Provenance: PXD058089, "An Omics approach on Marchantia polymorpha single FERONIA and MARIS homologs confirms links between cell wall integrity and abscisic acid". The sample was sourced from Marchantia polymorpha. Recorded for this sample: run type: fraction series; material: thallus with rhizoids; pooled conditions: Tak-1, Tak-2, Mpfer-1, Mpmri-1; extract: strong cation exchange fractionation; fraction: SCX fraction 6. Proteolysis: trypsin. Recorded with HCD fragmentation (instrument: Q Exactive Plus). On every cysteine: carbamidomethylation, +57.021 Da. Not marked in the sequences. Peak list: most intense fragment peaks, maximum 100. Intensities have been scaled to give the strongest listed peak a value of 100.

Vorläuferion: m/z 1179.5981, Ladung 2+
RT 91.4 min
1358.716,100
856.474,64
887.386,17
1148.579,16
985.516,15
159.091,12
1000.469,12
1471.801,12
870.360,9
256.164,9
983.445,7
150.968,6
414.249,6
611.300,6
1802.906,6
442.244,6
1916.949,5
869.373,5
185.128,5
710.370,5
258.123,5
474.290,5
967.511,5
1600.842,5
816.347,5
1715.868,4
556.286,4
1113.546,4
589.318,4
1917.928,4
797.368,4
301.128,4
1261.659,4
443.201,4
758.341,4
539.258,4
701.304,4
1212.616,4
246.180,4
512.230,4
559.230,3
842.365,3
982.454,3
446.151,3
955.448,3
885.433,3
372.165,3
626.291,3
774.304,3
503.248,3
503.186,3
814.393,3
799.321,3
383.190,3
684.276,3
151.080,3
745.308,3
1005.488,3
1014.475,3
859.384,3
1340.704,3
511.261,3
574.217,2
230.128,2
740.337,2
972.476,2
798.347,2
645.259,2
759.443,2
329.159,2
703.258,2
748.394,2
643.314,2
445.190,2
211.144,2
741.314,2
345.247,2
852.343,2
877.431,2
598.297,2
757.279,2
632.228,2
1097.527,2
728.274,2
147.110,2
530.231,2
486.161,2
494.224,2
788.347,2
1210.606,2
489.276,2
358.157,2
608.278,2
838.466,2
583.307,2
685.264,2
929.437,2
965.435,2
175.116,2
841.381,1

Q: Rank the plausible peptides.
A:
* IAAWNSDELPIYEPGLDEVVK - near certain, 99%

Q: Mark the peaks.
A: y1 at 147.110; y2 at 246.180; y3 at 345.247; y4 at 474.290; y5 at 589.318; y8 at 856.474; y9 at 985.516; y10 at 1148.579; y11 at 1261.659; y12 at 1358.716; y13 at 1471.801; y14 at 1600.842; y15 at 1715.868; y16 at 1802.906; y17 at 1916.949; b2 at 185.128; b3 at 256.164; b4 at 442.244; b5 at 556.286; b6 at 643.314; b7 at 758.341; b8 at 887.386; b9 at 1000.469; b10 at 1097.527; b11 at 1210.606; y8-H2O at 838.466; y9-H2O at 967.511; y12-H2O at 1340.704; b5-NH3 at 539.258; b6-NH3 at 626.291; b7-H2O at 740.337; b7-NH3 at 741.314; b8-H2O at 869.373; b8-NH3 at 870.360; b9-H2O at 982.454; b9-NH3 at 983.445; a4 at 414.249; a9 at 972.476; int(LP) at 211.144; int(AW-CO) at 230.128; int(AW) at 258.123; int(WN) at 301.128; int(AAW) at 329.159; int(DEL) at 358.157; int(AWN) at 372.165; int(PGLD) at 383.190; int(AAWN) at 443.201; int(SDEL) at 445.190; int(NSDE) at 446.151; int(WNSD) at 503.186; int(PIYE) at 503.248; int(PGLDE) at 512.230; int(PGLDEV) at 611.300; imm W at 159.091
Further peaks fit a co-eluting peptide: FETPVFSPTTDQGFSFGPSTAESLQESTASQVR, charge 3, m/z 1179.22; its peaks: y4 at 489.276; y7 at 748.394; y8 at 877.431; y9 at 1005.488